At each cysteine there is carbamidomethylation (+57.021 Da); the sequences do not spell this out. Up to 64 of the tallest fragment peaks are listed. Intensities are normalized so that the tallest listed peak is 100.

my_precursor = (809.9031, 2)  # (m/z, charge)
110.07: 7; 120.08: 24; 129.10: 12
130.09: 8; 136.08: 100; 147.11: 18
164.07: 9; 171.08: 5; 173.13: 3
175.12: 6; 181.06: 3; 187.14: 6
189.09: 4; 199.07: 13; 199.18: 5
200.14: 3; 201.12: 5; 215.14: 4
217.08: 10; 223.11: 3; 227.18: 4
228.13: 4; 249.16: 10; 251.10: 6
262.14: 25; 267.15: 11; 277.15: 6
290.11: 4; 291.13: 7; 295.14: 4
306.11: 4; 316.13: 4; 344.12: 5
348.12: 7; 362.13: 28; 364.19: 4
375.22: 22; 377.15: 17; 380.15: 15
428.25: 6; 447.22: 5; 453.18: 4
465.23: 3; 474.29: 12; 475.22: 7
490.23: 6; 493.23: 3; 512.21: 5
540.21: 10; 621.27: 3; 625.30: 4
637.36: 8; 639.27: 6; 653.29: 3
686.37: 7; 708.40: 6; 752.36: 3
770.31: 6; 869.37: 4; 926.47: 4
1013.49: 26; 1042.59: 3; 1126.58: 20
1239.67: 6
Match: ESYLLSW(diox)AYVLDK
How sure: probable, 90%
PTMs: dioxidation on W7 | Formula: C76H111N15O24 | Monoisotopic mass: 1617.7926 Da | Mass error: -0.6 ppm | Bonds covered: 11 of 12 | Precursor neutral mass: 1617.792 Da | Residues whose order the peaks leave open: E1-S2
Interpreted peaks:
147.11: y(1)
262.14: y(2)
375.22: y(3)
474.29: y(4)
637.36: y(5)
708.40: y(6)
926.47: y(7)
1013.49: y(8)
1126.58: y(9)
1239.67: y(10)
217.08: b(2)
380.15: b(3)
493.23: b(4)
129.10: y(1)-18
130.09: y(1)-17
199.07: b(2)-18
362.13: b(3)-18
475.22: b(4)-18
189.09: a(2)
465.23: a(4)
173.13: internal LS-28
199.18: internal LL-28
201.12: internal LS
223.11: internal SY-28
227.18: internal LL
249.16: internal YL-28
251.10: internal SY
277.15: internal YL
290.11: internal W(diox)A
306.11: internal SW(diox)
364.19: internal SYL
377.15: internal SW(diox)A
453.18: internal W(diox)AY
490.23: internal LSW(diox)A
540.21: internal SW(diox)AY
136.08: immonium Y

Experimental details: Species listed for the study: Spodoptera frugiperda and Trichoplusia ni. Experimental condition: strain: Sf21; material: cells; extract: tryptic peptides, high pH reversed-phase prefractionated; method: MaxQuant Andromeda peak list, HCD FTMS. enzyme=trypsin. Charge deconvolution was applied to those fragments whose charge was readable.